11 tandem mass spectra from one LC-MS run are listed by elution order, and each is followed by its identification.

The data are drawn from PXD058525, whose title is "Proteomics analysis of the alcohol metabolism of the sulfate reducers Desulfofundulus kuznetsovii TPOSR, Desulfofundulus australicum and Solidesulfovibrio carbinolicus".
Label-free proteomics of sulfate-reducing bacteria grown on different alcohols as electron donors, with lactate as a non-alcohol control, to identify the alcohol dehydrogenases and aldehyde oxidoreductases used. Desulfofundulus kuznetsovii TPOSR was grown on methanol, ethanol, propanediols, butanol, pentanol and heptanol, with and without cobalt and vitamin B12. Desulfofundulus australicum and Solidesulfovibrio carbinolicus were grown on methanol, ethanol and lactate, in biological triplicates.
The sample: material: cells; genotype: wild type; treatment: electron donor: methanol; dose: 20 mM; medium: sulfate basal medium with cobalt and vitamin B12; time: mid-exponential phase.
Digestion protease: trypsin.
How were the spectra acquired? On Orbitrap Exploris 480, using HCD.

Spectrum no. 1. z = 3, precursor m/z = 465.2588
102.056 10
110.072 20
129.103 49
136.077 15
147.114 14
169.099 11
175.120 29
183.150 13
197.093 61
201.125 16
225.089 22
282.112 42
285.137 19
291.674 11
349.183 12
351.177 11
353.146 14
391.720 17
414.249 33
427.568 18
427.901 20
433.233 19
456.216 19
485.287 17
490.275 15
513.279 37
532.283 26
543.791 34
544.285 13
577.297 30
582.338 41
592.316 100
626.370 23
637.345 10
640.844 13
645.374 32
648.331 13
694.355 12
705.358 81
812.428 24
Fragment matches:
* 175.120 = y1 +R
* 414.249 = y4 +PAA
* 485.287 = y5 +A
* 582.338 = y6 +P
* 291.674 = y6 2+
* 349.183 = y7 2+ +D
* 513.279 = b5
* 626.370 = b6 +L
* 812.428 = b8 +AD
* 102.056 = immonium E
Best candidate: RAEGVLADPAPAAR (confidence 99%)
Monoisotopic mass: 1392.7474 Da | Bond coverage: 7 of 13 | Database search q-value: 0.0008 | Order not shown by the fragments: R1-V5, P11-A13

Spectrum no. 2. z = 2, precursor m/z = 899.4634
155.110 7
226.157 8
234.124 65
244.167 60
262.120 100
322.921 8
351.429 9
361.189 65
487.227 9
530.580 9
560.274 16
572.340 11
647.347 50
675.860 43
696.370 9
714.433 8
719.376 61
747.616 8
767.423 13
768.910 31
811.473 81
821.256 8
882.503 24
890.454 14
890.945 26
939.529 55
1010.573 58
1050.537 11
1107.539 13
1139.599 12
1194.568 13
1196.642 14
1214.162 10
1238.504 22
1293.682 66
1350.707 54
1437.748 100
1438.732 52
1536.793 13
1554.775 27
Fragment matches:
* 244.167 = y2 +PK
* 572.340 = y5 +KAE
* 811.473 = y8 +PAA
* 882.503 = y9 +A
* 939.529 = y10 +G
* 1010.573 = y11 +A
* 1139.599 = y12 +E
* 1196.642 = y13 +G
* 1293.682 = y14 +P
* 647.347 = y14 2+
* 1350.707 = y15 +G
* 675.860 = y15 2+
* 1437.748 = y16 +S
* 719.376 = y16 2+
* 1536.793 = y17 +V
* 768.910 = y17 2+
* 262.120 = b2 +NF
* 361.189 = b3 +V
* 1554.775 = b17
* 226.157 = y2-H2O
* 487.227 = b5-H2O
* 234.124 = a2
* 890.454 = p-H2O 2+
* 890.945 = p-NH3 2+
Best candidate: NFVSGPGEAGAPAAKAEPK (confidence 99%)
Monoisotopic mass: 1796.9057 Da | Bond coverage: 12 of 18 | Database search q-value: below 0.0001 | Order not shown by the fragments: N1-F2, P12-A14, K15-E17, P18-K19

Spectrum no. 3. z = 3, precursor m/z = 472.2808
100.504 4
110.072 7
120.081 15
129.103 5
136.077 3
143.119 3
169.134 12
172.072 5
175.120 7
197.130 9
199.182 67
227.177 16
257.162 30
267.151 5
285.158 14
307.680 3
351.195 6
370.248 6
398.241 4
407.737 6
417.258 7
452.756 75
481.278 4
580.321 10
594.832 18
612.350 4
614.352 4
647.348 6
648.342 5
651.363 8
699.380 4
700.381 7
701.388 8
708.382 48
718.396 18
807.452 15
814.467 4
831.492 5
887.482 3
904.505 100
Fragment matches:
* 175.120 = y1 +R
* 417.258 = y4 +GGK
* 580.321 = y5 +Y
* 651.363 = y6 +A
* 708.382 = y7 +G
* 807.452 = y8 +V
* 904.505 = y9 +P
* 452.756 = y9 2+
* 594.832 = y13 2+
* 227.177 = b2 +II
* 398.241 = b5 +GGG
* 887.482 = y9-NH3
* 612.350 = b14-NH3 2+
* 199.182 = a2
* 370.248 = a5
* 169.134 = internal PV-CO
* 172.072 = internal GGG
* 197.130 = internal PV
* 285.158 = internal IGGG
* 136.077 = immonium Y
Best candidate: IIGGGLPVGAYGGKR (confidence 99%)
Monoisotopic mass: 1413.8092 Da | Bond coverage: 9 of 14 | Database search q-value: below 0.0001 | Order not shown by the fragments: G12-K14

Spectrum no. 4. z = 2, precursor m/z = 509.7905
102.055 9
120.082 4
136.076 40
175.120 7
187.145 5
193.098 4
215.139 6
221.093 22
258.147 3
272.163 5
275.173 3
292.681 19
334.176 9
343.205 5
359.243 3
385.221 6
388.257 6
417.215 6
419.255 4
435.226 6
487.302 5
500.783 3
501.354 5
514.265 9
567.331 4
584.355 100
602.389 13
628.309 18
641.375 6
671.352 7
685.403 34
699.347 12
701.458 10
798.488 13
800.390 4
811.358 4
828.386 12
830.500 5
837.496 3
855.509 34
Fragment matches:
* 175.120 = y1 +R
* 359.243 = y3 +AL
* 487.302 = y4 +Q
* 584.355 = y5 +P
* 292.681 = y5 2+
* 685.403 = y6 +T
* 343.205 = y6 2+
* 798.488 = y7 +L
* 855.509 = y8 +G
* 221.093 = b2 +YG
* 334.176 = b3 +L
* 435.226 = b4 +T
* 567.331 = y5-NH3
* 837.496 = y8-H2O
* 419.255 = y8-H2O 2+
* 417.215 = b4-H2O
* 514.265 = b5-H2O
* 193.098 = a2
* 500.783 = p-H2O 2+
* 187.145 = internal LT-CO
* 215.139 = internal LT
* 272.163 = internal GLT
* 136.076 = immonium Y
Best candidate: YGLTPQALR (confidence 99%)
Monoisotopic mass: 1017.5607 Da | Bond coverage: 7 of 8 | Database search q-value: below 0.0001 | Order not shown by the fragments: A7-L8

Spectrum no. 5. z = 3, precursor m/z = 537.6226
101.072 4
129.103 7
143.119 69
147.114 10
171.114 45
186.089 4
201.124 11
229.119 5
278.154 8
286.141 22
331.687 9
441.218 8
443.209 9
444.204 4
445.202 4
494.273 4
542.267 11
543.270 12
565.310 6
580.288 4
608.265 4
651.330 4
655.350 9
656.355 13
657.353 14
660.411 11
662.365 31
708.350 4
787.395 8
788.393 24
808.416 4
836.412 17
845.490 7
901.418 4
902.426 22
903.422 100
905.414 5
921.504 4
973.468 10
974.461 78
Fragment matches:
* 494.273 = y4
* 565.310 = y5 +A
* 662.365 = y6 +P
* 331.687 = y6 2+
* 580.288 = b4
* 651.330 = b5 +A
* 708.350 = b6 +G
* 836.412 = b7 +Q
* 808.416 = a7
* 101.072 = immonium Q
Best candidate: RFFEAGQLPAYVGR (confidence 90%)
Monoisotopic mass: 1609.8365 Da | Bond coverage: 7 of 13 | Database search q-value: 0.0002 | Order not shown by the fragments: R1-E4, Y11-R14
Likely co-fragmented peptide: VADMLTYMK (2+), giving y1 147.114, b2 171.114, y2 278.154, b3 286.141, y3 441.218, y4 542.267, y5 655.350, y7 901.418

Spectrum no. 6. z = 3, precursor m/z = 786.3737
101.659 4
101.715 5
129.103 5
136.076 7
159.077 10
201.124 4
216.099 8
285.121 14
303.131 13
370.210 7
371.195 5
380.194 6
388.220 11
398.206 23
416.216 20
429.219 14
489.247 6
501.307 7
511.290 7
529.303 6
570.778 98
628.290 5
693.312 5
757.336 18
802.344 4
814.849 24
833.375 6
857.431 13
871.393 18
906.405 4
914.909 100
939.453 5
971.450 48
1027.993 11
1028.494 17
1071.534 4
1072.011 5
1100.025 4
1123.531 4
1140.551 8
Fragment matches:
* 857.431 = y6
* 429.219 = y6 2+
* 1140.551 = y9 +PAD
* 570.778 = y9 2+
* 628.290 = y10 2+ +D
* 757.336 = y12 2+ +EE
* 814.849 = y13 2+ +D
* 871.393 = y14 2+ +L
* 914.909 = y15 2+ +S
* 971.450 = y16 2+ +I
* 1027.993 = y17 2+ +L
* 1100.025 = y19 2+ +GS
* 159.077 = b2 +TG
* 216.099 = b3 +G
* 303.131 = b4 +S
* 416.216 = b5 +L
* 529.303 = b6 +I
* 1123.531 = y9-NH3
* 285.121 = b4-H2O
* 398.206 = b5-H2O
* 511.290 = b6-H2O
* 388.220 = a5
* 501.307 = a6
* 201.124 = internal SL
* 136.076 = immonium Y
* 1028.494 = y17 2+ isotope
Best candidate: TGGSLISLDEEDPADSRFERY (confidence 99%)
Monoisotopic mass: 2356.0819 Da | Bond coverage: 11 of 20 | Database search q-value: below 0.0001 | Order not shown by the fragments: T1-G2, P13-D15, S16-Y21

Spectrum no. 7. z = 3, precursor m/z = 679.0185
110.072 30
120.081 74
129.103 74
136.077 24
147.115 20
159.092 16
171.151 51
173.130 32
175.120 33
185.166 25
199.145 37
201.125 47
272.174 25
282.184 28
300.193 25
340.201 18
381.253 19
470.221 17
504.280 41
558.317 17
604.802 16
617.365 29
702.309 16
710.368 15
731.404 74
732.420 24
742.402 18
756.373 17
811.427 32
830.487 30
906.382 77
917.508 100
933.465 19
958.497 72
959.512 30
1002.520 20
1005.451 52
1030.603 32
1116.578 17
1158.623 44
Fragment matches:
* 175.120 = y1 +R
* 504.280 = y4 +ITD
* 617.365 = y5 +L
* 731.404 = y6 +N
* 830.487 = y7 +V
* 917.508 = y8 +S
* 1030.603 = y9 +L
* 470.221 = b4
* 906.382 = b8
* 1005.451 = b9 +V
* 702.309 = b6-H2O
* 173.130 = internal LS-CO
* 201.125 = internal LS
* 282.184 = internal VLS-H2O
* 300.193 = internal VLS
* 110.072 = immonium H
* 120.081 = immonium F
* 136.077 = immonium Y
Best candidate: NHFASYGEVLSVNLITDR (confidence 99%)
Monoisotopic mass: 2034.0171 Da | Bond coverage: 9 of 17 | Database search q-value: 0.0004 | Order not shown by the fragments: N1-A4, S5-E8, I15-D17

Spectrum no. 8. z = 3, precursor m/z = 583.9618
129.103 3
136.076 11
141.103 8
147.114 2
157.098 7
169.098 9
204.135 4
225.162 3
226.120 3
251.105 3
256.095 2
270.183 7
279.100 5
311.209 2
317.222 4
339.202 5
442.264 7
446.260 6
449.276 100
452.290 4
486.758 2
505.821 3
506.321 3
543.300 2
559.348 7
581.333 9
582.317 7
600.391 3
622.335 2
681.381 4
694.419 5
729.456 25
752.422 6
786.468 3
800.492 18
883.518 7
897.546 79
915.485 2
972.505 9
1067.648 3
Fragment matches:
* 582.317 = y6
* 681.381 = y7 +V
* 752.422 = y8 +A
* 915.485 = y9 +Y
* 972.505 = y10 +G
* 486.758 = y10 2+
* 543.300 = y11 2+ +I
* 622.335 = y13 2+ +SA
* 279.100 = b2 +YD
* 251.105 = a2
* 136.076 = immonium Y
Best candidate: YDIDSAIGYAVGHAAAR (confidence 90%)
Monoisotopic mass: 1748.8482 Da | Bond coverage: 8 of 16 | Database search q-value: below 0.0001 | Order not shown by the fragments: Y1-D2, I3-D4, S5-A6, G12-R17

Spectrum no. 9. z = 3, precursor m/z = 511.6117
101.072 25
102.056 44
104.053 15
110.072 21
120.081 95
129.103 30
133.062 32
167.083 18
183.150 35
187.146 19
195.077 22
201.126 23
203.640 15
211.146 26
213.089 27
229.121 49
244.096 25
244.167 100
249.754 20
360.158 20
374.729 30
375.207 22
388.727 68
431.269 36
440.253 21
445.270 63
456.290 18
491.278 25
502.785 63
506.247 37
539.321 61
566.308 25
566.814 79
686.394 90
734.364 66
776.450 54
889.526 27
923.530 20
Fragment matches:
* 244.167 = y2 +PK
* 375.207 = y3 +M
* 506.247 = y4 +M
* 734.364 = y6 +DI
* 440.253 = b4
* 539.321 = b5 +V
* 686.394 = b6 +F
* 129.103 = y1-H2O
* 360.158 = internal DIM
* 104.053 = immonium M
* 120.081 = immonium F
Best candidate: KPDVVFLDIMMPK (confidence 90%)
Monoisotopic mass: 1531.8142 Da | Bond coverage: 7 of 12 | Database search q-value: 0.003 | Order not shown by the fragments: K1-V4, D8-I9, P12-K13

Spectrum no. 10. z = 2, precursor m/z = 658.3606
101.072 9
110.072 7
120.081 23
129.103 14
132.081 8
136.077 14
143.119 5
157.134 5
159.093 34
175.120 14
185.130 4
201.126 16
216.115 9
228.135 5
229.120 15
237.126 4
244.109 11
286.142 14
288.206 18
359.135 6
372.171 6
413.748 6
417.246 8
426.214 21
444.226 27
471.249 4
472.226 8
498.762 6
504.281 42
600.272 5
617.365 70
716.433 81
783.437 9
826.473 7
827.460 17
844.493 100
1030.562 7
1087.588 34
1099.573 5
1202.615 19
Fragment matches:
* 175.120 = y1 +R
* 288.206 = y2 +I
* 417.246 = y3 +E
* 504.281 = y4 +S
* 617.365 = y5 +L
* 716.433 = y6 +V
* 844.493 = y7 +Q
* 1030.562 = y8 +W
* 1087.588 = y9 +G
* 1202.615 = y10 +D
* 229.120 = b2 +LD
* 286.142 = b3 +G
* 472.226 = b4 +W
* 600.272 = b5 +Q
* 826.473 = y7-H2O
* 827.460 = y7-NH3
* 413.748 = y7-H2O 2+
* 201.126 = a2
* 444.226 = a4
* 216.115 = internal GW-CO
* 228.135 = internal QV
* 244.109 = internal GW
* 359.135 = internal DGW
* 372.171 = internal GWQ
* 101.072 = immonium Q
* 159.093 = immonium W
Best candidate: LDGWQVLSEIR (confidence 99%)
Monoisotopic mass: 1314.6932 Da | Bond coverage: 10 of 10 | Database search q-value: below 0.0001 | Order not shown by the fragments: none

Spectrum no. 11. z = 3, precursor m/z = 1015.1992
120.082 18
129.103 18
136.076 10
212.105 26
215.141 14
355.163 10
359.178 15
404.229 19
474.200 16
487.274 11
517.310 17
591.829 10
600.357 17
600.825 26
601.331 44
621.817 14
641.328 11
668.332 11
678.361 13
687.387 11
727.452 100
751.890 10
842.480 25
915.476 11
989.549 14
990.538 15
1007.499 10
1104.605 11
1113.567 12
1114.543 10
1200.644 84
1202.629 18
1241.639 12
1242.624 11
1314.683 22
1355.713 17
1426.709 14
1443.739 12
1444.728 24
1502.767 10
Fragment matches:
* 404.229 = y3 +QTR
* 517.310 = y4 +L
* 727.452 = y6 +PI
* 842.480 = y7 +D
* 989.549 = y8 +F
* 1200.644 = y10 +PN
* 600.825 = y10 2+
* 1314.683 = y11 +N
* 1443.739 = y12 +E
* 600.357 = b6
* 687.387 = b7 +S
* 1241.639 = b12
* 591.829 = y10-H2O 2+
* 1426.709 = y12-NH3
* 212.105 = internal NP
* 355.163 = internal PEQ
* 359.178 = internal AMGV
* 474.200 = internal PNFD
* 668.332 = internal PEQAEL
* 120.082 = immonium F
Best candidate: LKAMGVSPEQAELFVENPNFDPILQTR (confidence 90%)
Monoisotopic mass: 3042.5485 Da | Bond coverage: 11 of 26 | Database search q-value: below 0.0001 | Order not shown by the fragments: L1-V6, P8-E12, L13-V15, P18-N19, P22-I23, Q25-R27